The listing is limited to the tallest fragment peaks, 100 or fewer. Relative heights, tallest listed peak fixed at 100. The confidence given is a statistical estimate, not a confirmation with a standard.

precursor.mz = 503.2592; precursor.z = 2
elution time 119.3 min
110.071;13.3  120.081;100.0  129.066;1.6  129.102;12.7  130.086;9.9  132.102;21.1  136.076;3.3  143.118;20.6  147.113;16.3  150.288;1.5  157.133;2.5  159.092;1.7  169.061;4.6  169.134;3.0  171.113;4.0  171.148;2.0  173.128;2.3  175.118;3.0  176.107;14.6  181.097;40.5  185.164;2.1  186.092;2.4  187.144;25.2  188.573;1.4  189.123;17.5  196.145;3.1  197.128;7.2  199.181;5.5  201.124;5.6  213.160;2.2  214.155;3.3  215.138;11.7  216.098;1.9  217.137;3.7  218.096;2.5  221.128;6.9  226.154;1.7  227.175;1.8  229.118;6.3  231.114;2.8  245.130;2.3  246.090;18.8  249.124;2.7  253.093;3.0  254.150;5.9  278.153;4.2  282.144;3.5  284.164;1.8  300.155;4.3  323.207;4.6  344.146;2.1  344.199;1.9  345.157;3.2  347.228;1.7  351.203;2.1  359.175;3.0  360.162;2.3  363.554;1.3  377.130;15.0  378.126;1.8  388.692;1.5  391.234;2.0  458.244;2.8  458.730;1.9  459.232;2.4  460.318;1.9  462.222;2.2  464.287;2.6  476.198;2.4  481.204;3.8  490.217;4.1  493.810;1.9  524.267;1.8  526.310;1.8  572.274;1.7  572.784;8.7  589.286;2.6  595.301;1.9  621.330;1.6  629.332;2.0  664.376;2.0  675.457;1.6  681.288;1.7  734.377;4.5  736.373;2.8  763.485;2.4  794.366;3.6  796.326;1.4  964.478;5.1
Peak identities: 132.102 y1; 246.090 b2; 189.123 y2; 377.130 b3; 300.155 y3-H2O; 490.217 b4; 171.113 y2-H2O; 589.286 b5; 218.096 a2; 462.222 a4
Match: MNMIVVEGI - near certain, 99%
PTMs: none
Theoretical neutral mass: 1004.5035 Da
Bond coverage: 6 of 8
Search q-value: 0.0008

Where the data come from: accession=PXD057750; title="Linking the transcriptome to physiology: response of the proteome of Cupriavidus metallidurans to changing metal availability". This sample is of Cupriavidus metallidurans CH34 origin. Sample details: medium: Tris-buffered mineral salt medium with sodium gluconate. The sample was digested using trypsin. Acquired on Orbitrap Exploris 480 with HCD.